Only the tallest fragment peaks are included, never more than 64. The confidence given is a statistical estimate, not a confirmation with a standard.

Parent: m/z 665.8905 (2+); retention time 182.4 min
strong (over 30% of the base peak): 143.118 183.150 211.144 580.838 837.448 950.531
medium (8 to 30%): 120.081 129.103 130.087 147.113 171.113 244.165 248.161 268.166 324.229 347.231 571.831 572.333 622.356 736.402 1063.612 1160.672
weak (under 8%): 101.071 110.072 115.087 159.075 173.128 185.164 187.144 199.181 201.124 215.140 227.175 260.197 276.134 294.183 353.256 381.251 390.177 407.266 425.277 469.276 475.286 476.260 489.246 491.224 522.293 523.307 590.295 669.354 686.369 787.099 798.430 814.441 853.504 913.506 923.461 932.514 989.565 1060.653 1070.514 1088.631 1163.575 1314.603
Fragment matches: 147.113 -> y1; 248.161 -> y2; 347.231 -> y3; 475.286 -> y4; 622.356 -> y5; 736.402 -> y6; 837.448 -> y7; 950.531 -> y8; 1063.612 -> y9; 1160.672 -> y10; 580.838 -> y10++; 171.113 -> b2; 268.166 -> b3; 381.251 -> b4; 129.103 -> y1-H2O; 130.087 -> y1-NH3; 932.514 -> y8-H2O; 523.307 -> y9-H2O++; 571.831 -> y10-H2O++; 143.118 -> a2; 353.256 -> a4; 173.128 -> int(VT-CO); 183.150 -> int(IP-CO); 187.144 -> int(LT-CO); 199.181 -> int(LL-CO); 201.124 -> int(VT); 211.144 -> int(IP); 215.140 -> int(LT); 227.175 -> int(LL); 276.134 -> int(FQ); 324.229 -> int(IPL); 390.177 -> int(NFQ); 425.277 -> int(PLLT); 489.246 -> int(NFQV); 491.224 -> int(TNFQ); 101.071 -> imm Q; 120.081 -> imm F; 572.333 -> y10-H2O++ isotope
Best match: GIPLLTNFQVTK
Certainty: near certain, 99%
Mods: none
Elemental formula: C62H103N15O17
Calculated mass: 1329.7656 Da
Mass error: +0.6 ppm
Bond coverage: 10 of 11
Protein match: Carbamoyl-phosphate synthase [ammonia], mitochondrial (CPS1, P31327)

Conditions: Source species: Homo sapiens. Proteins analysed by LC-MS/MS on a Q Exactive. Sample details: method: Q Exactive, LC-MS/MS. Frag. method: HCD.